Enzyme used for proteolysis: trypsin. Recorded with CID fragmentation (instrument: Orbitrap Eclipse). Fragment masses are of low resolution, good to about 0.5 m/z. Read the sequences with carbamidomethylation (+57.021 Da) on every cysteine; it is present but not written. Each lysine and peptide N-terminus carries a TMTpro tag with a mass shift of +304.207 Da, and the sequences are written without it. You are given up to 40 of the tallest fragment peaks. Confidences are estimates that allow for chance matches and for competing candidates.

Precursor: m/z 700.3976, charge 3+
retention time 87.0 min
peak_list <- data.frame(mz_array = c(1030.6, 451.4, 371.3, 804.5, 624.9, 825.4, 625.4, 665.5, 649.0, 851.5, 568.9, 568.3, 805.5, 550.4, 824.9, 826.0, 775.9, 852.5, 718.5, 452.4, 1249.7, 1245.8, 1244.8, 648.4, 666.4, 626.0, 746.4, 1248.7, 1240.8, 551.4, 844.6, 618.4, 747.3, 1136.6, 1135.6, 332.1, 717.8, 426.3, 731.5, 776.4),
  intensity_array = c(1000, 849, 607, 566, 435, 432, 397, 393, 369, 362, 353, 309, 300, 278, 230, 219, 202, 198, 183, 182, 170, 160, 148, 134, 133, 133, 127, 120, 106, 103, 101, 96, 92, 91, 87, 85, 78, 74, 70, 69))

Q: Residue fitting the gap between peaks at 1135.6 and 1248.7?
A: They sit 113.1 apart, and that matches leucine or isoleucine (L/I) (residue mass 113.1).

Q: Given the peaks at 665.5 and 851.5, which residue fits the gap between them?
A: The spacing comes out at 186.0. That corresponds to tryptophan (W), residue mass 186.1.

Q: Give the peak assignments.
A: 451.4: y1+ +K | 550.4: y2+ +V | 665.5: y3+ +D | 851.5: y4+ +W | 426.3: y4++ | 804.5: b6+ | 1135.6: b9+ +PYA | 568.3: b9++ | 1248.7: b10+ +I | 624.9: b10++ | 775.9: b12++ +WD | 825.4: b13++ +V | 776.4: a6+ | 648.4: b4+ or y8++ | 746.4: y11-NH3++ or y11-H2O++ | 452.4: y1+ isotope | 551.4: y2+ isotope | 666.4: y3+ isotope | 805.5: b6+ isotope | 852.5: y4+ isotope

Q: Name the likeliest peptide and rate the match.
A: TQGGGVPYAIWDVK, probability 99%

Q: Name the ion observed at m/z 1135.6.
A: Identity of m/z 1135.6: b9+ - the first 9 residues (TQGGGVPYA), charge 1+.

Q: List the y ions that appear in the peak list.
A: y1, y2, y3 and y4.

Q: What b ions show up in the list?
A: b6, b9, b10, b12 and b13.